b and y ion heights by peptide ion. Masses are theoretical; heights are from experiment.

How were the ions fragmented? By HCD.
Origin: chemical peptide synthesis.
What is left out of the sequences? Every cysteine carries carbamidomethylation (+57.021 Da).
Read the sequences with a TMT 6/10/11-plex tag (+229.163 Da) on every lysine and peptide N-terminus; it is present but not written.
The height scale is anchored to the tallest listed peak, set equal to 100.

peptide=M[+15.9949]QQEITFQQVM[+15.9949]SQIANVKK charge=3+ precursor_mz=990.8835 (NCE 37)
367.270|13 y2++;376.276|77 y1;416.805|13 y3++;473.826|26 y4++;505.264|13 b2;509.345|38 y5++;565.887|26 y6++;629.916|31 y7++
633.323|18 b3;673.432|51 y8++;733.534|77 y2;746.950|10 y9++;762.365|51 b4;796.484|8 y10++;832.602|33 y3;875.449|67 b5
924.542|13 y12++;946.645|64 y4;976.497|46 b6;1017.682|100 y5;1123.566|28 b7;1130.766|49 y6;1251.624|15 b8;1258.825|13 y7
1345.857|28 y8;1379.683|13 b9

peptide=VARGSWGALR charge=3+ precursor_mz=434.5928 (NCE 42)
175.119|100 y1;278.692|11 b3++;288.203|10 y2;307.203|5 b4++;329.239|33 b1;350.719|5 b5++;359.240|7 y3;400.276|21 b2
416.262|61 y4;443.758|4 b6++;472.269|46 b7++;487.270|10 y9++;507.788|17 b8++;602.341|22 y5;689.373|9 y6;746.394|24 y7
943.531|9 b7

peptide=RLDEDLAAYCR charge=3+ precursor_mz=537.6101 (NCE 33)
175.119|17 y1;193.639|2 b1++;285.129|1 y4++;307.695|72 b3++;335.150|4 y2;372.216|11 b4++;429.730|100 b5++;486.272|14 b6++
498.213|14 y3;521.790|30 b7++;557.309|36 b8++;569.250|28 y4;614.382|1 b3;638.840|11 b9++;640.287|36 y5;753.371|38 y6
858.452|5 b5;868.398|8 y7;971.536|2 b6;997.441|20 y8;1113.610|6 b8

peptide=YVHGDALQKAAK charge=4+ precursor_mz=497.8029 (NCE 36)
315.184|34 b3++;343.695|12 b4++;376.276|13 y1;393.234|22 b1;401.208|100 b5++;436.727|58 b6++;438.308|37 y4++;447.313|15 y2
490.954|11 b9+++;492.302|67 b2;499.637|6 y10+++;502.337|64 y5++;514.633|4 b10+++;518.350|21 y3;538.312|2 b11+++;558.879|33 y6++
594.397|39 y7++;629.361|6 b3;651.911|18 y8++;680.422|54 y9++;748.951|2 y10++;801.409|6 b5;872.446|3 b6;985.530|1 b7

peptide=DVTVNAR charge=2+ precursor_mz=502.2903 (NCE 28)
175.119|100 y1;246.156|13 y2;345.197|75 b1;360.199|7 y3;444.266|32 b2;459.267|7 y4;545.313|68 b3;560.315|23 y5
644.382|75 b4;659.383|82 y6;758.425|68 b5;829.462|44 b6

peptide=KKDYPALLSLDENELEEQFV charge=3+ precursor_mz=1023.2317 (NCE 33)
118.086|10 y1;265.155|37 y2;393.213|8 y3;472.847|3 b2++;530.360|75 b3++;587.428|5 b1;611.892|17 b4++;660.418|5 b5++
695.937|37 b6++;752.479|57 b7++;809.021|92 b8++;852.537|48 b9++;909.079|30 b10++;966.592|92 b11++;1031.114|51 b12++;1059.713|35 b3
1088.135|54 b13++;1152.656|100 b14++;1209.198|37 b15++;1222.776|6 b4;1273.720|32 b16++;1338.241|21 b17++;1402.270|10 b18++;1503.950|3 b7

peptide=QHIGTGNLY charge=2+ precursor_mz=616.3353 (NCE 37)
182.081|5 y1;295.165|4 y2;333.200|17 b4++;358.229|25 b1;383.724|8 b5++;412.235|13 b6++;469.256|44 b7++;495.288|100 b2
525.798|4 b8++;608.372|31 b3;665.393|12 b4;766.441|3 b5;823.462|5 b6;937.505|15 b7

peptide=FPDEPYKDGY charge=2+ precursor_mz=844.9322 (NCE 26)
377.239|58 b1;474.291|1 b2;486.255|1 y6++;589.318|48 b3;656.817|10 y9++;668.371|15 b7++;711.387|4 y4;718.361|19 b4
725.885|100 b8++;754.395|7 b9++;815.414|1 b5;874.451|3 y5;971.504|32 y6;978.477|2 b6;1100.546|38 y7;1215.573|3 y8
1312.626|74 y9

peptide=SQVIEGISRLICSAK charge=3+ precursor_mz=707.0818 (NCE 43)
317.202|49 b1;376.276|86 y1;445.261|94 b2;447.313|27 y2;534.345|40 y3;544.329|100 b3;582.342|4 y8++;600.351|12 b9++
657.413|55 b4;667.395|27 y10++;694.376|60 y4;713.435|4 b11++;731.916|4 y11++;786.456|43 b5;788.458|10 y12++;793.450|2 b12++
807.460|30 y5;837.992|6 y13++;843.477|64 b6;902.022|4 y14++;920.544|17 y6;956.561|21 b7;1043.593|12 b8;1076.645|4 y7
1163.677|4 y8;1333.782|5 y10;1575.909|6 y12

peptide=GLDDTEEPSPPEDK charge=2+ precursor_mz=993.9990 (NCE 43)
287.192|42 b1;376.276|100 y1;400.276|19 b2;491.303|20 y2;515.303|61 b3;620.345|6 y3;630.330|100 b4;717.398|34 y4
731.377|22 b5;814.451|72 y5;860.420|40 b6;901.483|7 y6;989.462|27 b7;998.536|10 y7;1086.515|5 b8;1173.547|4 b9

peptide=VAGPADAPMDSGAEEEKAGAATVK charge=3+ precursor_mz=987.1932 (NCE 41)
329.239|79 b1;376.276|71 y1;400.276|57 b2;457.297|41 b3;475.344|15 y2;576.392|19 y3;602.395|5 y8++;625.387|15 b5
647.429|16 y4;666.916|5 y9++;718.466|6 y5;731.438|8 y10++;740.414|100 b6;775.488|27 y6;811.451|31 b7;846.525|22 y7
903.504|12 y14++;1039.544|3 b9;1057.527|6 b17++;1075.064|8 y17++;1110.583|5 y18++;1154.571|9 b10;1252.141|4 y21++

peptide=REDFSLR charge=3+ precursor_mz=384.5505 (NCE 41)
175.119|77 y1;193.639|25 b1++;258.161|9 b2++;288.203|21 y2;315.674|100 b3++;375.235|41 y3;386.271|2 b1;389.208|6 b4++
432.724|5 b5++;515.314|2 b2;522.303|29 y4;630.341|5 b3;637.330|7 y5;766.373|7 y6

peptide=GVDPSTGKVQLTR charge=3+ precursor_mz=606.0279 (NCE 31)
175.119|6 y1;386.260|1 b2;501.287|56 b3;600.853|3 b8++;650.387|4 b9++;658.398|100 y10++;714.417|4 b10++;715.912|1 y11++
770.959|2 b11++;821.482|4 b12++

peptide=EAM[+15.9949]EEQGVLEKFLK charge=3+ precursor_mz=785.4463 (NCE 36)
359.213|89 b1;376.276|100 y1;430.250|47 b2;489.360|49 y2;497.347|88 y4++;561.868|35 y5++;577.285|12 b3;618.410|58 y6++
636.428|59 y3;667.944|12 y7++;696.455|33 y8++;706.328|13 b4;760.484|31 y9++;825.006|22 y10++;835.370|11 b5;859.955|9 b11++
889.527|19 y11++;933.490|7 b12++;963.045|3 y12++;963.429|4 b6;990.032|9 b13++;993.686|16 y4;998.563|7 y13++;1020.451|10 b7
1119.519|7 b8;1122.729|14 y5;1232.603|3 b9;1235.813|17 y6;1361.646|4 b10;1391.903|6 y8;1519.961|2 y9